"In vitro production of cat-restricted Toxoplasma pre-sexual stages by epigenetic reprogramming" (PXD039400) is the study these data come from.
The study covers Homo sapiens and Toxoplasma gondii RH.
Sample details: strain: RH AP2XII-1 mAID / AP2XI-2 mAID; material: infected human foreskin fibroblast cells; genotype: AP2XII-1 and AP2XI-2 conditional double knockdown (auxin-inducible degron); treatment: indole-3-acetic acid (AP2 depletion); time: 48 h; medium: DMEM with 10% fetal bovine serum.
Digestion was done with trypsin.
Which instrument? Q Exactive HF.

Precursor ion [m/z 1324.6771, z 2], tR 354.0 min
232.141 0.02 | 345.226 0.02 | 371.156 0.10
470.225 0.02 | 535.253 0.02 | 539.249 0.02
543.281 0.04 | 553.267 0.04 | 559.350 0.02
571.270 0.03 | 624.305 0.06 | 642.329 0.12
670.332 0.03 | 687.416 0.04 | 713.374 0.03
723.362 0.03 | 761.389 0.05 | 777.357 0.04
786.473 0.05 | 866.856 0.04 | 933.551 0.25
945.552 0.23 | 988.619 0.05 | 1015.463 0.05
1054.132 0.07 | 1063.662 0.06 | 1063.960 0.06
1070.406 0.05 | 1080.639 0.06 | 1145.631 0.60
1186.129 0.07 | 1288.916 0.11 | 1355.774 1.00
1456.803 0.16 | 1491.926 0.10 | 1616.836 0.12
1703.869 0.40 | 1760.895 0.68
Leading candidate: VPGTDSLAFGSC[Carbamidomethyl]TPLPDFVQTLIGR (0.99)
Chemical formula: C118H186N30O37S | Monoisotopic mass: 2647.3316 Da | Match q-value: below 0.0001 | Order not shown by the fragments: V1-D5, S6-L7, A8-F9, P14-L15, P16-D17, T21-L22, G24-R25
What each peak is: 232.14 y2; 345.23 y3; 559.35 y5; 687.42 y6; 786.47 y7; 933.55 y8; 1145.63 y10; 1355.77 y12; 1456.80 y13; 1616.84 y14; 1703.87 y15; 1760.90 y16; 470.23 b5; 670.33 b7; 539.25 b6-H2O; 723.36 b8-H2O; 371.16 int PGTD; 571.27 int PGTDSL